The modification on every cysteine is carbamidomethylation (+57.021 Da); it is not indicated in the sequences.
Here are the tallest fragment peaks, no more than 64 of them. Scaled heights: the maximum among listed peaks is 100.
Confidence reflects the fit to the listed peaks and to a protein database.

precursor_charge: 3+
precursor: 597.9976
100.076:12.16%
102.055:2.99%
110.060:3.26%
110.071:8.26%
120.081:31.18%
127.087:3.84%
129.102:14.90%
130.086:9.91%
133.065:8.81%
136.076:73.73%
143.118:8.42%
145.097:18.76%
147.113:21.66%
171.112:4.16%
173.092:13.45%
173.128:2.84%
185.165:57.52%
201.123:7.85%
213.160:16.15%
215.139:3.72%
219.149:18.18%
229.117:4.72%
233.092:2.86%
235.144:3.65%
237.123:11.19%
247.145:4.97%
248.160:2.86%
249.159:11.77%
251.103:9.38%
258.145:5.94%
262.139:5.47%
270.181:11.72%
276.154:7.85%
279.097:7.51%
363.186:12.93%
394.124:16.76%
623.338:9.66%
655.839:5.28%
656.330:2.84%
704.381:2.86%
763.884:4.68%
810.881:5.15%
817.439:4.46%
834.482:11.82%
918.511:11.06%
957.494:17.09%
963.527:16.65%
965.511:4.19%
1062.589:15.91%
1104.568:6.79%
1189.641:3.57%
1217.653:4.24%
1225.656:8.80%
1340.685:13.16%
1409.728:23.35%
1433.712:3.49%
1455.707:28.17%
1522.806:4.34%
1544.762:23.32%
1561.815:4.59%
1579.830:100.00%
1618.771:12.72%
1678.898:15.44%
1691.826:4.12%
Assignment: LVGIVTSRDIDFLSEK
Estimated confidence: 99%
Close rivals: -
Calculated mass: 1790.9778 Da
Precursor mass error: -3.8 ppm
Cleavages seen: 8 of 15
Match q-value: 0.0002
Observed mass: 1790.971 Da
Fragment assignments:
ion	m/z
Imm-E	102.06
Imm-F	120.08
y1-H2O	129.10
y1-NH3	130.09
int GI-CO	143.12
y1	147.11
int GI	171.11
y3-H2O²⁺	173.09
int VT-CO	173.13
a2	185.17
int VT	201.12
b2	213.16
int DI	229.12
y2-H2O	258.15
b3	270.18
y2	276.15
y3	363.19
y5	623.34
y9-H2O	1104.57
y12	1409.73
y13	1522.81
y14-H2O	1561.82
y14	1579.83
y15	1678.90

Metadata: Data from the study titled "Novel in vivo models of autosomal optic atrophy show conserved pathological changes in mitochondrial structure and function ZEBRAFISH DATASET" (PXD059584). Species: Danio rerio. Recorded for this sample: material: larval heads. Enzyme: trypsin. Instrument for these spectra: Q Exactive. Note that fragments of known charge are reported as if singly charged.